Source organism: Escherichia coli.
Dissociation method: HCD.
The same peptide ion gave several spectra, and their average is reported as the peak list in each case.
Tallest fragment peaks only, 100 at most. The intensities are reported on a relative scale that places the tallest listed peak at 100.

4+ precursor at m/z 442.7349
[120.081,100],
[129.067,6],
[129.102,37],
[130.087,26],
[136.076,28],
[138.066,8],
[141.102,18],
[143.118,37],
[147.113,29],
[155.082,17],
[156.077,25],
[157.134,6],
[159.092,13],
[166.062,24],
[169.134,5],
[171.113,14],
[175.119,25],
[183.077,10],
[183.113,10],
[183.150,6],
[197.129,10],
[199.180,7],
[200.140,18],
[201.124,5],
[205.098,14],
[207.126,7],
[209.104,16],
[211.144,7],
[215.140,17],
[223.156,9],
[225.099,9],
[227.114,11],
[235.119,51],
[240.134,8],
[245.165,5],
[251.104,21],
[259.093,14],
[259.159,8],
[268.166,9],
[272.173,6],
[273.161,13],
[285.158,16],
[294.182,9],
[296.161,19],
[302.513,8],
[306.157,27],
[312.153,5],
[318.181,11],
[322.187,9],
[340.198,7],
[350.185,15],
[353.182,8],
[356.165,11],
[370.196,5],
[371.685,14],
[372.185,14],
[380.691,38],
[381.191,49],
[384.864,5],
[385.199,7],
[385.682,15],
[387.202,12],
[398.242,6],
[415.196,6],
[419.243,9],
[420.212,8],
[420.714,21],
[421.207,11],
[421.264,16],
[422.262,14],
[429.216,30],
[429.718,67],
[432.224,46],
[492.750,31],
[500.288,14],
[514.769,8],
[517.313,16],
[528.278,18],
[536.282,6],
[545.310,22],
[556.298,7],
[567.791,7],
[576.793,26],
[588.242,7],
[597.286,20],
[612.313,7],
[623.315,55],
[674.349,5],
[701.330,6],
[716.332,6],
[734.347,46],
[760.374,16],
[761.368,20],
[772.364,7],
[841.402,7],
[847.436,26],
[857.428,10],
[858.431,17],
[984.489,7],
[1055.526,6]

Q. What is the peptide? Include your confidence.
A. FGINIAPAHLHSESFK
Est. probability: 99%
Not ruled out: n/a

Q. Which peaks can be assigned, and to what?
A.
147.113  y1
294.182  y2
597.286  y5
734.347  y6
847.436  y7
984.489  y8
492.750  y8(2+)
1055.526  y9
576.793  y10(2+)
384.864  y10(3+)
612.313  y11(2+)
205.098  b2
318.181  b3
432.224  b4
545.310  b5
129.102  y1-H2O
130.087  y1-NH3
716.332  y6-H2O
567.791  y10-H2O(2+)
415.196  b4-NH3
517.313  a5
240.134  internal APA
285.158  internal GIN
306.157  internal PAH
322.187  internal AHL
398.242  internal GINI
419.243  internal PAHL
556.298  internal PAHLH
120.081  imm(F)
385.199  y10(3+) 13C

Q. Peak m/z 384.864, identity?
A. What appears at m/z 384.864 is y10(3+), namely the last 10 residues (PAHLHSESFK), charge 3+.